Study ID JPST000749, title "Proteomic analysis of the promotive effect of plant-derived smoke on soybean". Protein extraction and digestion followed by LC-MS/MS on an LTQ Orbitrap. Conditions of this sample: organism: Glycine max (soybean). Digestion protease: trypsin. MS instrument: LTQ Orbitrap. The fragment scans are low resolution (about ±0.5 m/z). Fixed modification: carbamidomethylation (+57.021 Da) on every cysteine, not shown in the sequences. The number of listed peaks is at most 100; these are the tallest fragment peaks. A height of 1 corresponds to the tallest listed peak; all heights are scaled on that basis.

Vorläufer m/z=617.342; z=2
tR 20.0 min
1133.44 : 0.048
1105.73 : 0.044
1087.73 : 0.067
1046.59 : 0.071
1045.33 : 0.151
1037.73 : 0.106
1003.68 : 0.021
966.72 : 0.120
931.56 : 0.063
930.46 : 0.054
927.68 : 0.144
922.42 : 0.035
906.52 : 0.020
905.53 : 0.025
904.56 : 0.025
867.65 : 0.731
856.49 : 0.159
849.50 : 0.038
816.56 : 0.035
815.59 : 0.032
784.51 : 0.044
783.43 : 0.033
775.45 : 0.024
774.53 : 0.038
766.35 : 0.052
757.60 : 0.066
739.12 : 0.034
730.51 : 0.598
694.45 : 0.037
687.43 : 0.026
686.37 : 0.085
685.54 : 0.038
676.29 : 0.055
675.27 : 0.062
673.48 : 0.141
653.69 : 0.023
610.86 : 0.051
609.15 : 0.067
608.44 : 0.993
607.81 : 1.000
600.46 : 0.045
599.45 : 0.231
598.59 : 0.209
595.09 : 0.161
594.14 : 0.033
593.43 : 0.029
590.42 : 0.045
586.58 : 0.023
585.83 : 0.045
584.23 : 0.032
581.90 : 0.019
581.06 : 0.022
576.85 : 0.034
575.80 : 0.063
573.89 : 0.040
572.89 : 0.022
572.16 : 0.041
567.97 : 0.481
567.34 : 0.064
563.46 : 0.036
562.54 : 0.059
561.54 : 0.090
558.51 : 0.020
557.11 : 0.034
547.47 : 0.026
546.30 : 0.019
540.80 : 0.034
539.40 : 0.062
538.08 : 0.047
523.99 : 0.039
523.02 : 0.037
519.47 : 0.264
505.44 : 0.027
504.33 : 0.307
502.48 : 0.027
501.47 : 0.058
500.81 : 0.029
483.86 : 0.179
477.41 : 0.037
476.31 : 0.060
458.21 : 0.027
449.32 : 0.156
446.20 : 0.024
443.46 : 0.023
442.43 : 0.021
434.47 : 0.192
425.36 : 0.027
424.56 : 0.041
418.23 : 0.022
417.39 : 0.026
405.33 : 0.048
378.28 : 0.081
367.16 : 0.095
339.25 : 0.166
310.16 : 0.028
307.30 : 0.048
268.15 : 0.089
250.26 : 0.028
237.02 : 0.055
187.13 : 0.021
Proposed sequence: VPAVHGPVVACK (confident, 99%)
Molecular formula: C55H92N16O14S
Intensity explained: 53%
Bonds covered: 10 of 11
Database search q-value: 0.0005
Neutral mass: 1232.669 Da
Labelled peaks: 250.26 b3-H2O, 268.15 b3, 307.30 y2, 339.25 a4, 367.16 b4, 378.28 y3, 434.47 y8^2, 476.31 a5, 483.86 y9^2, 504.33 b5, 505.44 b5 iso1, 519.47 y10^2, 561.54 b6, 567.97 y11^2, 608.44 parent-H2O^2, 673.48 y6, 730.51 y7, 757.60 b8, 856.49 b9, 867.65 y8, 927.68 b10, 966.72 y9, 1037.73 y10, 1087.73 b11